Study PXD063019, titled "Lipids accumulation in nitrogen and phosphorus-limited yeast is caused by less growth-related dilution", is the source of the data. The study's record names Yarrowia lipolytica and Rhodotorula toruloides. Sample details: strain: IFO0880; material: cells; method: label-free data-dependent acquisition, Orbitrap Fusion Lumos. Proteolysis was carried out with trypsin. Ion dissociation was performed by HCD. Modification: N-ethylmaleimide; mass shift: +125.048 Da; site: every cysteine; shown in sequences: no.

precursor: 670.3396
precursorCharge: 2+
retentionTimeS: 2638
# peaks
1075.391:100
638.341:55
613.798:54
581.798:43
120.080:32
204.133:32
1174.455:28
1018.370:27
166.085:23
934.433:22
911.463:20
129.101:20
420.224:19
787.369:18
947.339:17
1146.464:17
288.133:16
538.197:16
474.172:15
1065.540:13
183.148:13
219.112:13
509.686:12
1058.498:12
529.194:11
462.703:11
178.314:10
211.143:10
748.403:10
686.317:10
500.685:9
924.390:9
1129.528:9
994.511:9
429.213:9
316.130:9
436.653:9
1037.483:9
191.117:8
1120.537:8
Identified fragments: {"204.133": "y2 +GK", "748.403": "y7", "911.463": "y8 +Y", "1058.498": "y9 +M[+15.9949]", "1129.528": "y10 +A", "613.798": "y11(2+) +P", "211.143": "b2 +LP", "429.213": "b4 +AM[+15.9949]", "924.390": "b8", "1037.483": "b9 +L", "129.101": "y1-H2O", "1065.540": "y10-CH4SO", "581.798": "y11-CH4SO(2+)", "183.148": "a2", "638.341": "precursor-CH4SO(2+)", "316.130": "PAM[+15.9949] internal"}
Top hit: LPAM[+15.9949]YGQM[+15.9949]LVGK (near certain)
Mods: oxidation on M4 and oxidation on M8 | Calculated monoisotopic mass: 1338.6676 Da | Explained intensity: 41% | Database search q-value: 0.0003 | Neutral mass: 1338.665 Da | Order not fixed by the main ion series: G6-M8, G11-K12